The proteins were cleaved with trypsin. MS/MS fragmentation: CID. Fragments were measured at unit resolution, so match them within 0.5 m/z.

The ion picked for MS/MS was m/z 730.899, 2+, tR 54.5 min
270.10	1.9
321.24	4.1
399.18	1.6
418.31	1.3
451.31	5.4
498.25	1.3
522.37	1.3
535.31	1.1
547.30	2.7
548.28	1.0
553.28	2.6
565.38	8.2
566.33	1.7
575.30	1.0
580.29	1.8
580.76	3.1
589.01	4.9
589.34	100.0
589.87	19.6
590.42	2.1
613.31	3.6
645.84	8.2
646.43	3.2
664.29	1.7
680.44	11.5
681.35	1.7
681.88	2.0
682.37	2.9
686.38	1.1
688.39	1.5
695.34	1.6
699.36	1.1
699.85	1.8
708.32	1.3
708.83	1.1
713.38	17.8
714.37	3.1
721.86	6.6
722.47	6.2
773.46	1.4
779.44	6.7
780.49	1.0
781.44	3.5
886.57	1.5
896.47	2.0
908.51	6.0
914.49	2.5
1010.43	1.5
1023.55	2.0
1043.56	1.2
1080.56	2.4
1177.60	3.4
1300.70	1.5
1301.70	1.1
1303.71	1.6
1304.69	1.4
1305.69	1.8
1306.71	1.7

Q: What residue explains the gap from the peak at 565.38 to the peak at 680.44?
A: The difference is 115.06, which corresponds to aspartate (D), residue mass 115.03.

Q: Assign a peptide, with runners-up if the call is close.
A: LGLPGDEVDNK[+304.2071]
Chance of being right: 0.99

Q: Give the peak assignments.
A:
451.31: y1
565.38: y2
680.44: y3
779.44: y4
908.51: y5
1080.56: y7
1177.60: y8
589.34: y8(2+)
645.84: y9(2+)
553.28: b6
682.37: b7
781.44: b8
896.47: b9
547.30: y2-H2O
721.86: precursor-H2O(2+)
548.28: y2-H2O M+1
566.33: y2 M+1
681.35: y3 M+1
780.49: y4 M+1

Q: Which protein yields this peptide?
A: DNA-dependent protein kinase catalytic subunit (PRKDC, P78527), residues 2705 to 2715.

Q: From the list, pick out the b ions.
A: b6, b7, b8 and b9.